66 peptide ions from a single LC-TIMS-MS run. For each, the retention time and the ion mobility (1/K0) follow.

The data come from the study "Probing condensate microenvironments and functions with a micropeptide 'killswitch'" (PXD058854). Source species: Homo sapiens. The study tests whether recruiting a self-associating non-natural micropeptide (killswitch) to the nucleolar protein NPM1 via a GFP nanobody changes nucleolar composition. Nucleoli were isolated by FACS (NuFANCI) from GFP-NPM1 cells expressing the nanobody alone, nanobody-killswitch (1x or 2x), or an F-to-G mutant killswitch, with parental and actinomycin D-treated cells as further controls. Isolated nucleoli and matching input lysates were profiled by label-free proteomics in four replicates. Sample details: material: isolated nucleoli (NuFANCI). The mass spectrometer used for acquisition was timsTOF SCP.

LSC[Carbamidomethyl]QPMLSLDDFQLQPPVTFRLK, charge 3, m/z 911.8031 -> 1/K0 1.017, RT 58.6 min
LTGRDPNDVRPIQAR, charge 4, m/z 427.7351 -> 1/K0 0.751, RT 16.2 min
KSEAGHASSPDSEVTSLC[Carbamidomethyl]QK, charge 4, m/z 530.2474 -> 1/K0 0.838, RT 17.3 min
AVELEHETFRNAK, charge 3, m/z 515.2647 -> 1/K0 0.776, RT 18.1 min
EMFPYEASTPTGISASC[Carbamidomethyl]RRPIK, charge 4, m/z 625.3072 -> 1/K0 0.886, RT 32.4 min
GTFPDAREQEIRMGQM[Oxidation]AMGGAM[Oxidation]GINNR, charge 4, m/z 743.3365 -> 1/K0 0.964, RT 40.3 min
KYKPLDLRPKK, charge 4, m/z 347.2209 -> 1/K0 0.693, RT 13.8 min
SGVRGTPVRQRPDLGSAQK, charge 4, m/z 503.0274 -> 1/K0 0.839, RT 13.7 min
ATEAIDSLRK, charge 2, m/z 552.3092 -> 1/K0 0.867, RT 16.5 min
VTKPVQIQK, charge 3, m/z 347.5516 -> 1/K0 0.687, RT 13.0 min
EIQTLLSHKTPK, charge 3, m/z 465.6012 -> 1/K0 0.769, RT 20.9 min
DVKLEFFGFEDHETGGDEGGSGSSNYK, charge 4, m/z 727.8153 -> 1/K0 0.968, RT 42.9 min
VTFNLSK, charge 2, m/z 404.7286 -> 1/K0 0.734, RT 25.8 min
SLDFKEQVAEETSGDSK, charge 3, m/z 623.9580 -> 1/K0 0.829, RT 27.4 min
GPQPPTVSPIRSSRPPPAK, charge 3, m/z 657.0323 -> 1/K0 0.830, RT 19.7 min
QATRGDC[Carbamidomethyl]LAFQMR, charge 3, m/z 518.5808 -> 1/K0 0.781, RT 26.7 min
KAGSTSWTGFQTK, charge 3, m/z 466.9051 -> 1/K0 0.722, RT 22.2 min
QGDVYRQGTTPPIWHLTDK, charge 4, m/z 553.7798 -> 1/K0 0.846, RT 34.3 min
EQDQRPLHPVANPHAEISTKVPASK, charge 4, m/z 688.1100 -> 1/K0 0.968, RT 20.5 min
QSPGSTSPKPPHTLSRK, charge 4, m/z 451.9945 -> 1/K0 0.742, RT 11.9 min
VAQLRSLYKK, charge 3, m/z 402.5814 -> 1/K0 0.690, RT 16.9 min
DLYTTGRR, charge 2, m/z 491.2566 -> 1/K0 0.829, RT 13.2 min
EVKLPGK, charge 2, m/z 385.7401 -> 1/K0 0.780, RT 14.8 min
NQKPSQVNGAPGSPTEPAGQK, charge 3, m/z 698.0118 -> 1/K0 0.876, RT 13.5 min
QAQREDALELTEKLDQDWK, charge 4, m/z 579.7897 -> 1/K0 0.788, RT 39.6 min
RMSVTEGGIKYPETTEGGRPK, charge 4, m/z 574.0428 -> 1/K0 0.870, RT 20.6 min
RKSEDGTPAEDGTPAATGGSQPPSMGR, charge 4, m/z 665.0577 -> 1/K0 0.872, RT 16.7 min
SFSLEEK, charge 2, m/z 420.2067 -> 1/K0 0.769, RT 21.7 min
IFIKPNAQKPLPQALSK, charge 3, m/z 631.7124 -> 1/K0 0.899, RT 29.5 min
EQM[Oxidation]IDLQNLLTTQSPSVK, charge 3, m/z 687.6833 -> 1/K0 0.933, RT 50.7 min
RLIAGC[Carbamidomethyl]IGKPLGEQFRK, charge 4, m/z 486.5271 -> 1/K0 0.821, RT 27.7 min
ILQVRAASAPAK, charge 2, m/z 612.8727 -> 1/K0 0.957, RT 18.0 min
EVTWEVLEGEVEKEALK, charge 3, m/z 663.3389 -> 1/K0 0.941, RT 50.5 min
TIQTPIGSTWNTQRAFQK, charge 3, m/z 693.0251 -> 1/K0 0.888, RT 35.6 min
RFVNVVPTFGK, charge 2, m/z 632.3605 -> 1/K0 0.941, RT 35.0 min
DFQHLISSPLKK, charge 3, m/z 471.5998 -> 1/K0 0.758, RT 34.1 min
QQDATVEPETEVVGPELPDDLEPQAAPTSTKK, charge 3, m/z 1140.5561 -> 1/K0 1.081, RT 40.3 min
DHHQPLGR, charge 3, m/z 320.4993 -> 1/K0 0.649, RT 10.8 min
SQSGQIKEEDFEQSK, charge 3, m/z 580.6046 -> 1/K0 0.805, RT 16.4 min
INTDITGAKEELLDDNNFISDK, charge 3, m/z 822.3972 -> 1/K0 0.969, RT 41.5 min
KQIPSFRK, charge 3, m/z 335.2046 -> 1/K0 0.666, RT 13.0 min
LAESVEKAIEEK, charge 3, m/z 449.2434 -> 1/K0 0.773, RT 25.7 min
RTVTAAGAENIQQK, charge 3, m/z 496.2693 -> 1/K0 0.824, RT 13.5 min
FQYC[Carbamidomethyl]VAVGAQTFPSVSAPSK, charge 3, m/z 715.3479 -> 1/K0 0.985, RT 42.0 min
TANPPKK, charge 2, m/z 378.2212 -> 1/K0 0.704, RT 11.2 min
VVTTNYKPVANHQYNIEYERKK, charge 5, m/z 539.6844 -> 1/K0 0.836, RT 19.9 min
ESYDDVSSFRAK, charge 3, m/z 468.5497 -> 1/K0 0.768, RT 21.1 min
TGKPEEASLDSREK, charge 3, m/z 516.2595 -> 1/K0 0.819, RT 11.5 min
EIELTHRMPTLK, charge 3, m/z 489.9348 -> 1/K0 0.775, RT 28.9 min
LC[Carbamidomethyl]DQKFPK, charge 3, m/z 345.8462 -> 1/K0 0.678, RT 14.7 min
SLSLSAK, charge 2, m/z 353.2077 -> 1/K0 0.700, RT 17.9 min
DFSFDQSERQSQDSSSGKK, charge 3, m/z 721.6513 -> 1/K0 0.907, RT 18.7 min
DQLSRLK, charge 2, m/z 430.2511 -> 1/K0 0.787, RT 14.5 min
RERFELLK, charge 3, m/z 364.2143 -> 1/K0 0.696, RT 22.1 min
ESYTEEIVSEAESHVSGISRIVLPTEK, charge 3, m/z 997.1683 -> 1/K0 1.185, RT 57.5 min
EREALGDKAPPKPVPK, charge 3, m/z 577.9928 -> 1/K0 0.863, RT 13.9 min
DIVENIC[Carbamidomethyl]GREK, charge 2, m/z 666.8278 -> 1/K0 0.979, RT 22.9 min
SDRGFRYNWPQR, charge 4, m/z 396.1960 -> 1/K0 0.715, RT 23.7 min
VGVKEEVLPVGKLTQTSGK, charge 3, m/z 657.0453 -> 1/K0 0.965, RT 30.7 min
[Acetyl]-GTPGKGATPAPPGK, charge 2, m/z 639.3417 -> 1/K0 0.915, RT 16.2 min
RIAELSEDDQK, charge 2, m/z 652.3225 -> 1/K0 0.942, RT 14.8 min
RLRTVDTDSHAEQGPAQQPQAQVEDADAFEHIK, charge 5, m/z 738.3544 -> 1/K0 0.997, RT 28.1 min
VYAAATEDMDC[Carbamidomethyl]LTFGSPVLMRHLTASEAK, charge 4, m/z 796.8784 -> 1/K0 0.947, RT 47.3 min
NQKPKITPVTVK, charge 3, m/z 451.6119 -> 1/K0 0.801, RT 15.7 min
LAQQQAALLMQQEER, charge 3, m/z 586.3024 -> 1/K0 0.883, RT 31.9 min
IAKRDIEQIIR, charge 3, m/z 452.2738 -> 1/K0 0.781, RT 25.0 min